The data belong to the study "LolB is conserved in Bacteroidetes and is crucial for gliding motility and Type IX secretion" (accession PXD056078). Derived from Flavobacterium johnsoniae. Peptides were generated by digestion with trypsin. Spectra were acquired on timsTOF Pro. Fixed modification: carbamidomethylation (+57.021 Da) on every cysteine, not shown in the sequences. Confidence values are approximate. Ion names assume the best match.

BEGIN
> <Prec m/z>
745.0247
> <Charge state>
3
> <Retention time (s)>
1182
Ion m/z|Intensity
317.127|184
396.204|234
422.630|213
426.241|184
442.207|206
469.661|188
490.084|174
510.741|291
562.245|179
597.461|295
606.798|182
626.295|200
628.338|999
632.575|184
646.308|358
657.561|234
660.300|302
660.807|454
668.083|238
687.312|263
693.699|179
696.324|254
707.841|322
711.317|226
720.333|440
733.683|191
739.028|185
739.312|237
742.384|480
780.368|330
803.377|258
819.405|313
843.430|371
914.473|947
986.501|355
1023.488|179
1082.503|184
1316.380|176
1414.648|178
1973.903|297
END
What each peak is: 628.338 y(6); 742.384 y(7) +N; 843.430 y(8) +T; 914.473 y(9) +A; 1414.648 y(14); 707.841 y(14)++; 720.333 b(6); 819.405 b(7) +V; 510.741 b(9)++ +NS; 660.300 b(12)++ +NNA; 803.377 b(15)++ +ATN; 1082.503 y(11)-NH3; 687.312 b(13)-NH3++; 739.028 precursor-H2O+++; 660.807 b(12)++ 13C
Top candidate: YRDGLDVNSNNAATNPNGVNK
ID confidence: 0.90
Modifications: none | Elemental formula: C91H145N31O35 | Calculated mass: 2232.0519 Da | Precursor error: +0.1 ppm | Intensity explained: 51% | Cleavages seen: 7 of 20 | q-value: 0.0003 | Organism: Flavobacterium johnsoniae | Measured neutral mass: 2232.052 Da | Peptide ends: one end was not made by the enzyme | Order not shown by the fragments: Y1-D6, N8-S9, N10-A12, P16-K21